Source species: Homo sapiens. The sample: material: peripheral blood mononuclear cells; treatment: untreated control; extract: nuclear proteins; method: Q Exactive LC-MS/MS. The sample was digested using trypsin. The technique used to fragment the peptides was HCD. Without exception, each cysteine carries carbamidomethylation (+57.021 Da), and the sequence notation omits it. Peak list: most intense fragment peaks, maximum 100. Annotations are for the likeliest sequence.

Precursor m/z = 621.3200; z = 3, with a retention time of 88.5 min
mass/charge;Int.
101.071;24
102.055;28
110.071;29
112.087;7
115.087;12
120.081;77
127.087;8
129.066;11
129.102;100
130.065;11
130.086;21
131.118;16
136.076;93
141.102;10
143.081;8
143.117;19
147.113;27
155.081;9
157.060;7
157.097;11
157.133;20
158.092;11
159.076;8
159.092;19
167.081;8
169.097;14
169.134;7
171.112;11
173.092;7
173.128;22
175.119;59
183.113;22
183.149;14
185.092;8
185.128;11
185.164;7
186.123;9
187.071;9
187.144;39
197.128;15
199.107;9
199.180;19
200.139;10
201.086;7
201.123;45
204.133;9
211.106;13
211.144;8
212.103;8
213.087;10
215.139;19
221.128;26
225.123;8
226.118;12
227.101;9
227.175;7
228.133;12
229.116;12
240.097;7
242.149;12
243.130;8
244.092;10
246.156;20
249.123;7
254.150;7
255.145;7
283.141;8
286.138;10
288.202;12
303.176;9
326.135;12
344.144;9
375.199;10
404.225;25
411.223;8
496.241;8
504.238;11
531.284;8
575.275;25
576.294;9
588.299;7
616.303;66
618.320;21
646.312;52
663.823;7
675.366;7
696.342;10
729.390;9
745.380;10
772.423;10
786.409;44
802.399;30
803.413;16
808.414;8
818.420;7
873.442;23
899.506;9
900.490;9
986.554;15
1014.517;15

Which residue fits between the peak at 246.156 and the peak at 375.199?
Spacing 129.043 -> glutamate (E), residue mass 129.043.

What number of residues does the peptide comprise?
Its length is 18 residues.

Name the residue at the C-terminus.
Arginine, i.e. R.

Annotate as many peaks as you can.
- 129.10: a2
- 136.08: Y immonium
- 175.12: y1
- 646.31: y6
- 802.40: y8
- 102.06: E immonium
- 575.28: y5
- 873.44: y9
- 246.16: y2
- 228.13: internal-AGV
- 242.15: internal-VAA
- 157.10: b2
- 158.09: y1-NH3
- 504.24: y4
- 745.38: y7
- 375.20: y3
- 112.09: R-NH3 immonium

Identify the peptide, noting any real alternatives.
VGNKYLNEAAGVAAEEAR
How sure: firm
Other contenders: none found

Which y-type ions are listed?
y1, y2, y3, y4, y5, y6, y7, y8 and y9.

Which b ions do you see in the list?
b2.